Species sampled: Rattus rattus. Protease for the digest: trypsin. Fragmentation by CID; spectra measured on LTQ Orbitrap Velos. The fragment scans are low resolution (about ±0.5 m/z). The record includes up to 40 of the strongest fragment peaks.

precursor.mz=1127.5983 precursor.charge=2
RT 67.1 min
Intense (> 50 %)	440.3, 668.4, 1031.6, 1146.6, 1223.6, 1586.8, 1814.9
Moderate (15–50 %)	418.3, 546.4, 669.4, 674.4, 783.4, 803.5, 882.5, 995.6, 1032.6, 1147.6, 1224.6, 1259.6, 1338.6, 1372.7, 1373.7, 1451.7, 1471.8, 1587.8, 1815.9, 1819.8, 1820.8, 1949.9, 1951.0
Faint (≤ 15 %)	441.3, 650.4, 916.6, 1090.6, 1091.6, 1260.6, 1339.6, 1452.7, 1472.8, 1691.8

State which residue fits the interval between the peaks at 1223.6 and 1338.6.
It works out to 115.0, which fits aspartate (D) (residue mass 115.0).

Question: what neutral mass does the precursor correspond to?
Neutral mass: 2253.182 Da; formula: (m/z − 1.00728) × 2.

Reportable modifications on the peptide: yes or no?
Yes; an iTRAQ 8-plex tag on the N-terminus.

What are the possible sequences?
  [+304.2054]-LQQELDDLLVDLDHQR, 99%

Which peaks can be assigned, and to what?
{"440.3": "y3 +HQR", "668.4": "y5 +LD", "783.4": "y6 +D", "882.5": "y7 +V", "995.6": "y8 +L", "1223.6": "y10 +DL", "1338.6": "y11 +D", "1451.7": "y12 +L", "418.3": "b1 +[+304.2054]-L", "546.4": "b2 +Q", "674.4": "b3 +Q", "803.5": "b4 +E", "916.6": "b5 +L", "1031.6": "b6 +D", "1146.6": "b7 +D", "1259.6": "b8 +L", "1372.7": "b9 +L", "1471.8": "b10 +V", "1586.8": "b11 +D", "1814.9": "b13 +LD", "650.4": "y5-H2O", "1090.6": "y9-H2O", "1691.8": "y14-NH3", "441.3": "y3 iso1", "669.4": "y5 iso1", "1032.6": "b6 iso1", "1147.6": "b7 iso1", "1224.6": "y10 iso1", "1260.6": "b8 iso1", "1339.6": "y11 iso1", "1373.7": "b9 iso1", "1452.7": "y12 iso1", "1472.8": "b10 iso1", "1587.8": "b11 iso1", "1815.9": "b13 iso1"}

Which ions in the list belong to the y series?
y3, y5, y6, y7, y8, y10, y11 and y12.